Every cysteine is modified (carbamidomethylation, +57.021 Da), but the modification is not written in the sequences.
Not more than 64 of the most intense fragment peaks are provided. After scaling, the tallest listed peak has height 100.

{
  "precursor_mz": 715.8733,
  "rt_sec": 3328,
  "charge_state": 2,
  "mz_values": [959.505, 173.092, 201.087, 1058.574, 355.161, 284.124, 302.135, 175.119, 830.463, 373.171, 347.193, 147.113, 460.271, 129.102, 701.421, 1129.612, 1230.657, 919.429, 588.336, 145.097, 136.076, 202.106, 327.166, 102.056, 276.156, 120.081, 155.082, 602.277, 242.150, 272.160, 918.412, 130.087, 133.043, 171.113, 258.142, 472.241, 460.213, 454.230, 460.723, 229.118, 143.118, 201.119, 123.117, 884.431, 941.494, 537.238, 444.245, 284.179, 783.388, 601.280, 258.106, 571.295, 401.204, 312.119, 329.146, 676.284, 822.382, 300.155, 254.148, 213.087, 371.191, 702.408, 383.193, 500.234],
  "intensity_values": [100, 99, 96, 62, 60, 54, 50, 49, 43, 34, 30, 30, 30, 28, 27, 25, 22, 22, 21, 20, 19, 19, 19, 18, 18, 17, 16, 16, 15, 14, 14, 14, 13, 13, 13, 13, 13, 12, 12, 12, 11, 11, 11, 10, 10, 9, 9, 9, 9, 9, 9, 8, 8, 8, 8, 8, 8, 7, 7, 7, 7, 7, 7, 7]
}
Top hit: AETAVEELQLAEK [very strong, 99%]
Modifications: none
Elemental formula: C61H103N15O24
Theoretical neutral mass: 1429.7300 Da
Bonds covered: 10 of 12
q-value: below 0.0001
Protein: Uncharacterized protein (Esi_0186_0017, D8LH17)
Protein's organism: Ectocarpus siliculosus
Order taken from the database: A1-E2, Q9-L10
Peak identities: 102.056 (imm E); 129.102 (y(1)-H2O); 130.087 (y(1)-NH3); 143.118 (AV-CO internal); 147.113 (y(1)); 171.113 (AV internal); 173.092 (a(2)); 201.087 (b(2)); 229.118 (VE internal); 242.150 (LQ internal); 254.148 (TAV-H2O internal); 258.142 (y(2)-H2O); 272.160 (TAV internal); 276.156 (y(2)); 284.124 (b(3)-H2O); 300.155 (AVE internal); 302.135 (b(3)); 347.193 (y(3)); 355.161 (b(4)-H2O); 371.191 (ELQ internal); 373.171 (b(4)); 401.204 (ETAV internal); 444.245 (a(5)); 454.230 (b(5)-H2O); 472.241 (b(5)); 500.234 (EELQ internal); 588.336 (y(5)); 601.280 (b(6)); 701.421 (y(6)); 830.463 (y(7)); 941.494 (y(8)-H2O); 959.505 (y(8)); 1058.574 (y(9)); 1129.612 (y(10)); 1230.657 (y(11))

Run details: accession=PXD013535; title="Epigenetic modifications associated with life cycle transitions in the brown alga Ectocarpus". In terms of species, the sample is from Ectocarpus siliculosus. Experimental condition: strain: Ec32; material: histones from isolated nuclei; extract: acid-extracted histones, SDS-PAGE gel band, protease digest. Enzyme used for proteolysis: trypsin. Tandem mass spectra were obtained on Q Exactive HF-X by means of HCD fragmentation.